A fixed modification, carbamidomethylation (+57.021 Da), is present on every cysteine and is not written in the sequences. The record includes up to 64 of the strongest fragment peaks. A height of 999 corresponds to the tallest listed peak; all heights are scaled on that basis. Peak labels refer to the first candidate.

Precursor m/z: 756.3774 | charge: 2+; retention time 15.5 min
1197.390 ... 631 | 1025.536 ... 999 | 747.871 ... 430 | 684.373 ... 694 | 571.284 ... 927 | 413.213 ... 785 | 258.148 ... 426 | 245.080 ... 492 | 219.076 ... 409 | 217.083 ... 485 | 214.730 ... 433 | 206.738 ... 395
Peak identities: 1025.536: y9, 571.284: y5, 413.213: y3, 684.373: y6, 245.080: b2, 217.083: a2, 747.871: parent-NH3++, 258.148: y2-H2O
Peptide: DENKNNIIGTHEK
How sure: 90%
PTMs: none
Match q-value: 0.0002
Observed mass: 1510.740 Da

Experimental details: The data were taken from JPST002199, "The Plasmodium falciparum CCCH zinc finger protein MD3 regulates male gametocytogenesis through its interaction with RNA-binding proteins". Sample details: organism: Plasmodium falciparum. Proteins were proteolysed with trypsin. Peptide fragmentation: HCD.